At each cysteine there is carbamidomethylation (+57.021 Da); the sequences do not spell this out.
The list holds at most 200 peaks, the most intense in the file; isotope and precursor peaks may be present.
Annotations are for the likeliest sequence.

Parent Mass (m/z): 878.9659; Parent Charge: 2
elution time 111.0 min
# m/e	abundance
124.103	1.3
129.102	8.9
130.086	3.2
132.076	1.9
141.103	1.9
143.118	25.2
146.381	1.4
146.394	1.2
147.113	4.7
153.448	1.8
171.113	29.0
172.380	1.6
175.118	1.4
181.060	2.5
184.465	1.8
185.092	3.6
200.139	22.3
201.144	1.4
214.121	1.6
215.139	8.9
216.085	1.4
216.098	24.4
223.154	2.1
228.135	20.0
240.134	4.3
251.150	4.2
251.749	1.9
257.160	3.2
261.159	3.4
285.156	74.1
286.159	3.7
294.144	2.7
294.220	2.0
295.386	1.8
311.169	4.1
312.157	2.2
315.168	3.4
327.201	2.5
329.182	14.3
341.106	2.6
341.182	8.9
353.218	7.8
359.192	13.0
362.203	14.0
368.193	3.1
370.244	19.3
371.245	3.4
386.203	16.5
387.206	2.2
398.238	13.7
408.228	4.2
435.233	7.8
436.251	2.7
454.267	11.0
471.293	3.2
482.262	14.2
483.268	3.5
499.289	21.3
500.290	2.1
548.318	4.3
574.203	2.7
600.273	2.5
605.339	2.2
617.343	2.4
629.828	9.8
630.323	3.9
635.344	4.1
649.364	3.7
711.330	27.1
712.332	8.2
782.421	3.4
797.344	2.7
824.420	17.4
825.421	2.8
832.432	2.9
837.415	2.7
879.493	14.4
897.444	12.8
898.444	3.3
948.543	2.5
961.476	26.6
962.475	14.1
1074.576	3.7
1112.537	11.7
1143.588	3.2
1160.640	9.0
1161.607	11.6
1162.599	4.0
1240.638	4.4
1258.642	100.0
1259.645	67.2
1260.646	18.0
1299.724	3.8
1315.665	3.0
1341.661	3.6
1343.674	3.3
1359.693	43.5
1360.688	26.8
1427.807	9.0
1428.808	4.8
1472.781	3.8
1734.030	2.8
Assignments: 147.113 y1; 362.203 y3; 711.330 y6; 824.420 y7; 961.476 y8; 1074.576 y9; 1161.607 y10; 1258.642 y11; 629.828 y11++; 1359.693 y12; 1472.781 y13; 171.113 b2; 285.156 b3; 398.238 b4; 499.289 b5; 129.102 y1-H2O; 130.086 y1-NH3; 1143.588 y10-H2O; 1240.638 y11-H2O; 482.262 b5-NH3; 143.118 a2; 257.160 a3; 370.244 a4; 471.293 a5; 185.092 int(PS); 200.139 int(LN-CO); 215.139 int(IT); 216.098 int(SQ); 223.154 int(IH-CO); 228.135 int(LN); 251.150 int(IH); 311.169 int(NIT-H2O); 329.182 int(NIT); 435.233 int(PSIH); 548.318 int(PSIHL); 201.144 int(LN-CO) M+1; 286.159 b3 M+1; 371.245 a4 M+1; 483.268 b5-NH3 M+1; 500.290 b5 M+1; 712.332 y6 M+1; 825.421 y7 M+1; 962.475 y8 M+1; 1259.645 y11 M+1; 1260.646 y11 M+2; 1360.688 y12 M+1
Putative IDs:
1) GLNITPSIHLSFDSQK: 0.99
Modified residues: none | Molecular formula: C78H125N21O25 | Calculated mass: 1755.9155 Da | Matched intensity: 76% | From protein: Chaperone protein HtpG (htpG, A0AAW9K7R7) | Neutral mass: 1755.917 Da | Residues the ladder does not order: G1-L2, S11-D13, S14-Q15

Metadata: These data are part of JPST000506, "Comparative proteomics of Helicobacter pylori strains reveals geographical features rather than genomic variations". Recorded for this sample: organism: Helicobacter pylori. Enzyme used for proteolysis: trypsin.